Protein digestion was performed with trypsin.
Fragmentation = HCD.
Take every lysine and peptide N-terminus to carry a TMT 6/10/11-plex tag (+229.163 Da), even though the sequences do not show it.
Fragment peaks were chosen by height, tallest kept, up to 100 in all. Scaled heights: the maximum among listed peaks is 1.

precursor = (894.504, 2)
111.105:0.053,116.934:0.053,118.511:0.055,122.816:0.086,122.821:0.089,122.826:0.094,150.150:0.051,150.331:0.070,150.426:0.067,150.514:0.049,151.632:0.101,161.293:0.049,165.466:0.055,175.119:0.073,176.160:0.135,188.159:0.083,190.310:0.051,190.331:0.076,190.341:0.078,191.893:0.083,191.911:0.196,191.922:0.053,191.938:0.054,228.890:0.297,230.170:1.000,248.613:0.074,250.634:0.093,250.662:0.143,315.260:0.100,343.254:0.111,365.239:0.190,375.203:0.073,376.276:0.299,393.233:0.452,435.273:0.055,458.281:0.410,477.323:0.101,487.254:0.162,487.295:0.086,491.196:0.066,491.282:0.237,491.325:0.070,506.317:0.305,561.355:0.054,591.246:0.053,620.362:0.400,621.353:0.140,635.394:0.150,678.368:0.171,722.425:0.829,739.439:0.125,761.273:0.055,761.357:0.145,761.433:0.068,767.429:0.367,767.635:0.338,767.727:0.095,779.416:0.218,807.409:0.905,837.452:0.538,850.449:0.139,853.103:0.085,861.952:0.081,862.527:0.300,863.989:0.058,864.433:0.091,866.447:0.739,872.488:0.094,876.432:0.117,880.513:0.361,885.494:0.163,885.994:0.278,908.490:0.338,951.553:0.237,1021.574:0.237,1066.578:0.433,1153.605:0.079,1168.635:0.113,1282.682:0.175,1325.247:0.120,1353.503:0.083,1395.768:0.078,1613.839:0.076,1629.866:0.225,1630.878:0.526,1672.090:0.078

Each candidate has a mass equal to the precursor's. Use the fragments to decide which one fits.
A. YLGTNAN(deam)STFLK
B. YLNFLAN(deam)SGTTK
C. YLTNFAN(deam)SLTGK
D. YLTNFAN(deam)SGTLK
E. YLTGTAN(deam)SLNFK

(B)

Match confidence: 0.99
Assignments: 376.276 (y1) | 477.323 (y2) | 635.394 (y4) | 722.425 (y5) | 837.452 (y6) | 908.490 (y7) | 1021.574 (y8) | 1168.635 (y9) | 1282.682 (y10) | 1395.768 (y11) | 393.233 (b1) | 506.317 (b2) | 620.362 (b3) | 767.429 (b4) | 880.513 (b5) | 951.553 (b6) | 1066.578 (b7) | 1153.605 (b8) | 365.239 (a1) | 739.439 (a4) | 885.494 (prec-H2O++) | 885.994 (prec-NH3++) | 375.203 (int(LNF)) | 230.170 (intact tag)